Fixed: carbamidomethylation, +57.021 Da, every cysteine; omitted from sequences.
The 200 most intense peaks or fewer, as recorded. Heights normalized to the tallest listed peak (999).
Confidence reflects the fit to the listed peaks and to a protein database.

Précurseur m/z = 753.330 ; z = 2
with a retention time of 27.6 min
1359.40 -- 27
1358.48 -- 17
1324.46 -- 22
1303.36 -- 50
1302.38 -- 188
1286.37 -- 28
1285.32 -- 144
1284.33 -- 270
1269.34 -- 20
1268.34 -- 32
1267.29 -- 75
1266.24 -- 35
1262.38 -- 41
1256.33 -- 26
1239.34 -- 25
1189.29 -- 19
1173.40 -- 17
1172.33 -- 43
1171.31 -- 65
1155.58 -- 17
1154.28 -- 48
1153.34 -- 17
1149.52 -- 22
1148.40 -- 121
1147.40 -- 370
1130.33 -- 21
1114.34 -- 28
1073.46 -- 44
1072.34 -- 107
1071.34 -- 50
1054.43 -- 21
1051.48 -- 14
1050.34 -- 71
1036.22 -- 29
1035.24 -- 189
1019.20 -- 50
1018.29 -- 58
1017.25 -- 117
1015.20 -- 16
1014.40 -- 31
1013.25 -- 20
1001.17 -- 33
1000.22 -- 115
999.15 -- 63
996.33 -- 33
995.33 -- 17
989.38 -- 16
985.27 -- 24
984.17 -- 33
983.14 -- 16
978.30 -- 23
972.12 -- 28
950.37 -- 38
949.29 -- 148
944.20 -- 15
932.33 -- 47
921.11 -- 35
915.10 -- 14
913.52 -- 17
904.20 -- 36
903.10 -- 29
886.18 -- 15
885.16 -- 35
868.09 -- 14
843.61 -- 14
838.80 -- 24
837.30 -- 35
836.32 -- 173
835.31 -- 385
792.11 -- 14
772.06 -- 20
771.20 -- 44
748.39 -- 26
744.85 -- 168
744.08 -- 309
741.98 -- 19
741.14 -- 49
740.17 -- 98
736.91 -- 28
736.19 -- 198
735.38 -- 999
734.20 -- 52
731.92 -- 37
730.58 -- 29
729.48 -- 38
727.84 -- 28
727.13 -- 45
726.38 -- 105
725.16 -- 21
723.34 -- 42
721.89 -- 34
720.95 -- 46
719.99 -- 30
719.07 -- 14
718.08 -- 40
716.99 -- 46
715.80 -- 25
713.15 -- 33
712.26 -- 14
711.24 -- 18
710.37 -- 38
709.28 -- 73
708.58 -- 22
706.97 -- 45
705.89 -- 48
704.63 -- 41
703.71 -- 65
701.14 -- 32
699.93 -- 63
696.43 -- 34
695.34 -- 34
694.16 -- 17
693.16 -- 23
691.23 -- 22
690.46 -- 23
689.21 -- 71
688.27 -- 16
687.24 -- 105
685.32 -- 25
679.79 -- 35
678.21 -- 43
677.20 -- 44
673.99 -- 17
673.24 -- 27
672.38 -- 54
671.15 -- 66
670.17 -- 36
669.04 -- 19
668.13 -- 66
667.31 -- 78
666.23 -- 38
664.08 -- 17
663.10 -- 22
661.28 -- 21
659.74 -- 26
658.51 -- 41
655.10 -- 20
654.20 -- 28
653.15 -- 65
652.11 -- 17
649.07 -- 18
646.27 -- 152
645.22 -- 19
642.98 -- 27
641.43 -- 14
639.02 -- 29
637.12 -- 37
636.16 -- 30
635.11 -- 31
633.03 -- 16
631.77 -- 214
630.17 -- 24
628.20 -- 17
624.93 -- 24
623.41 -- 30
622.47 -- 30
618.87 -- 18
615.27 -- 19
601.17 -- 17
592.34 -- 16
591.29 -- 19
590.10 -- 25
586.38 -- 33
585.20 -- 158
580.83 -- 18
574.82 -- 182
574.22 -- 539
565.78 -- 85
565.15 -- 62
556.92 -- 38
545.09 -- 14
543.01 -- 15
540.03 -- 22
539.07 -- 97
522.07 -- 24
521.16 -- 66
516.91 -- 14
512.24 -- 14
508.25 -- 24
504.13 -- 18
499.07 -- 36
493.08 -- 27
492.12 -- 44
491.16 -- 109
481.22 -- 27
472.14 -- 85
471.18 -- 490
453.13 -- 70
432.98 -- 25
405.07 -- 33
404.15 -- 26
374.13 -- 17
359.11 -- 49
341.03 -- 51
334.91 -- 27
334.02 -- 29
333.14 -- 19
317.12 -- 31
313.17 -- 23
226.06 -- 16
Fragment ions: 574.22 -> y11++, 471.18 -> y5+, 835.31 -> y8+, 1147.40 -> y11+, 744.08 -> prec-H2O++, 1284.33 -> b12-H2O+, 631.77 -> y12++, 1035.24 -> b9+, 1302.38 -> b12+, 836.32 -> y8+ isotope, 585.20 -> y6+, 949.29 -> y9+, 1285.32 -> b12-H2O+ isotope, 1148.40 -> y11+ isotope, 1017.25 -> b9-H2O+, 740.17 -> b7-H2O+, 539.07 -> b5-H2O+, 472.14 -> y5+ isotope, 1050.34 -> y10+, 453.13 -> y5-H2O+, 671.15 -> b6+, 653.15 -> b6-H2O+, 1171.31 -> b11-H2O+, 341.03 -> b3-H2O+, 1303.36 -> b12+ isotope, 932.33 -> y9-NH3+, 950.37 -> y9+ isotope, 904.20 -> b8-NH3+, 921.11 -> b8+, 586.38 -> y6+ isotope, 317.12 -> y3+, 1036.22 -> b9+ isotope, 1114.34 -> b10-H2O+, 1359.40 -> b13+, 1051.48 -> y10+ isotope
Match: ENDPTNSM[+31.9898]NPGIGK (0.90)
Modifications: dioxidation on M8; Calculated mass: 1504.6464 Da; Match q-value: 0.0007; From protein: Quinone-dependent D-lactate dehydrogenase (dld, P06149); Residues: 547-560; Protein's organism: Escherichia coli; Observed mass: 1504.645 Da; Order not shown by the fragments: E1-N2, S7-M8, P10-G11

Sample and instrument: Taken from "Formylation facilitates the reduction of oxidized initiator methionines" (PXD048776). The sample analysed here came from Escherichia coli. Sample details: method: C18 nanoLC, Orbitrap Fusion Lumos, positive mode, DDA CID. Cleaved with trypsin. Dissociation method: CID. Fragment m/z values are accurate only to about 0.5.